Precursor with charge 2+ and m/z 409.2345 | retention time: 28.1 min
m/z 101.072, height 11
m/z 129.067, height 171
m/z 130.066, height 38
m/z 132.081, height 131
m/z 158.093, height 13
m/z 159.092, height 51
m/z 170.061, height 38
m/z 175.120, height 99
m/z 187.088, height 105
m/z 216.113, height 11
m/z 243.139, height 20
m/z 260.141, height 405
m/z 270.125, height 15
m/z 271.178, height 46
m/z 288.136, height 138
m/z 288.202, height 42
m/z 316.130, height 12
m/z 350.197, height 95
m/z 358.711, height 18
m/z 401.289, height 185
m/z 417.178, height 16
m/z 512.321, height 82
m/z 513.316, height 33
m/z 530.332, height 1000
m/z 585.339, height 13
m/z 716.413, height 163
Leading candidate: VGMEILR
Confidence: 90%
Also possible: nothing close
Calculated mass: 816.4528 Da | Precursor mass error: +2.1 ppm | Matched intensity: 69% | Bond coverage: 4 of 6 | Observed mass: 816.454 Da
Annotated peaks: 175.120 is y1, 288.202 is y2, 401.289 is y3, 530.332 is y4, 288.136 is b3, 417.178 is b4, 158.093 is y1-NH3, 271.178 is y2-NH3, 512.321 is y4-H2O, 270.125 is b3-H2O, 260.141 is a3

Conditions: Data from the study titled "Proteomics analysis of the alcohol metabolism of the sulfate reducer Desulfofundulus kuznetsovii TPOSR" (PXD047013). The origin of the sample is Desulfofundulus sp. TPOSR. Sample details: strain: TPOSR (DSM 110707); genome: GCF_011393055.1; material: cells; treatment: methanol (20 mM) as electron donor; time: mid-exponential phase. Digest: trypsin. Run on Orbitrap Exploris 480, fragmented with HCD.